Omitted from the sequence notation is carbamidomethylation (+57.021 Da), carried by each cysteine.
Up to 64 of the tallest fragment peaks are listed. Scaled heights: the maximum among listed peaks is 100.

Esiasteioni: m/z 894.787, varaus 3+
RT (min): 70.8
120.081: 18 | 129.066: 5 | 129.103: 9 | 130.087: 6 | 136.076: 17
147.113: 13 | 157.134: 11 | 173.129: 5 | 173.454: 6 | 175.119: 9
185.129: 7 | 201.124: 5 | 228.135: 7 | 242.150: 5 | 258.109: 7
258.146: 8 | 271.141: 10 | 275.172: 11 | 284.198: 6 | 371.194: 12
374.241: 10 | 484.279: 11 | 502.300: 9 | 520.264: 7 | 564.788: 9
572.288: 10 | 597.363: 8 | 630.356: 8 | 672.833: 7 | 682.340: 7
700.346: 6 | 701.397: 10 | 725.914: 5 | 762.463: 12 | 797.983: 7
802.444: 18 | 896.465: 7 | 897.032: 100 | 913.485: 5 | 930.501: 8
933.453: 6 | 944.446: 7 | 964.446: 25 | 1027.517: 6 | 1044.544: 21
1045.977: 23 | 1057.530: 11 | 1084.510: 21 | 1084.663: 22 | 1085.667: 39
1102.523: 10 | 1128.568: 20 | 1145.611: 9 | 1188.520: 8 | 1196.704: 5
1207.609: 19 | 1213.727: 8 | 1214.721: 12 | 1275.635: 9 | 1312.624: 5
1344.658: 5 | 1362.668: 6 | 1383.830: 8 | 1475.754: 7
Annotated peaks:
147.113,y1 +K
275.172,y2 +Q
374.241,y3 +V
502.300,y4 +Q
630.356,y5 +Q
701.397,y6 +A
802.444,y7 +T
930.501,y8 +Q
1044.544,y9 +N
1207.609,y10 +Y
913.485,y16²⁺
944.446,b8
1057.530,b9 +L
1128.568,b10 +A
564.788,b10²⁺
1275.635,b11 +F
1362.668,b12 +S
1475.754,b13 +L
129.103,y1-H2O
130.087,y1-NH3
258.146,y2-NH3
1027.517,y9-NH3
520.264,b9-H2O²⁺
1344.658,b12-H2O
672.833,b12-H2O²⁺
120.081,imm F
136.076,imm Y
Possible peptides: {"DRLQNETSLAFSLYNQTAQQVQK": 0.99}
Formula: C115H184N34O40
Theoretical neutral mass: 2681.3409 Da
Explained intensity: 38%
Cleavages seen: 16 of 22

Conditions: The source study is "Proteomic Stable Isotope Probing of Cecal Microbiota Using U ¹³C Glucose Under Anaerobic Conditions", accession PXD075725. Enzyme: trypsin. How were the spectra acquired? On Orbitrap Fusion Lumos, using HCD.